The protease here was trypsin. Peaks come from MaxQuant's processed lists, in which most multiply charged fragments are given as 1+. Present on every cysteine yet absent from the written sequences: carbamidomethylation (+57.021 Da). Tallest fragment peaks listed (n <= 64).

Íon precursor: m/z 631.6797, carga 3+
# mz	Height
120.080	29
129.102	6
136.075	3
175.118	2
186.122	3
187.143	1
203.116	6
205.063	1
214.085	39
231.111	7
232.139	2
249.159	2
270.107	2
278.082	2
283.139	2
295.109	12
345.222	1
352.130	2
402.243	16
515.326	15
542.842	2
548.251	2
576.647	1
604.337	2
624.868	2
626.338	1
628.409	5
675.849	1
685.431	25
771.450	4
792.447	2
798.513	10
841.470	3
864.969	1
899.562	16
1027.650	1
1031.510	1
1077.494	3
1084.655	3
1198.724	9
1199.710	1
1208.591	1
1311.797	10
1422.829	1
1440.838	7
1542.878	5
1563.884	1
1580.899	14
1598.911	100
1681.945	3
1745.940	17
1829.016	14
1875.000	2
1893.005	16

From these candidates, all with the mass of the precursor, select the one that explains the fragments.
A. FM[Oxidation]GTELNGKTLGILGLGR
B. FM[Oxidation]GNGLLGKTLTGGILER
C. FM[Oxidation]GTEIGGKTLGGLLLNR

A; FM[Oxidation]GTELNGKTLGILGLGR.

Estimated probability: 99%
Fragment assignments: 175.118 y1; 232.139 y2; 345.222 y3; 402.243 y4; 515.326 y5; 628.409 y6; 685.431 y7; 798.513 y8; 899.562 y9; 1027.650 y10; 542.842 y11^2+; 1198.724 y12; 1311.797 y13; 1440.838 y14; 771.450 y15^2+; 1598.911 y16; 1745.940 y17; 295.109 b2; 352.130 b3; 548.251 b10^2+; 1208.591 b11; 1422.829 y14-18; 1580.899 y16-18; 1681.945 y17-64; 864.969 y17-17^2+; 231.111 b2-64; 1031.510 b10-64; 1077.494 b10-18; 1893.005 precursor; 186.122 GK internal; 205.063 M[Oxidation]G internal; 120.080 immonium F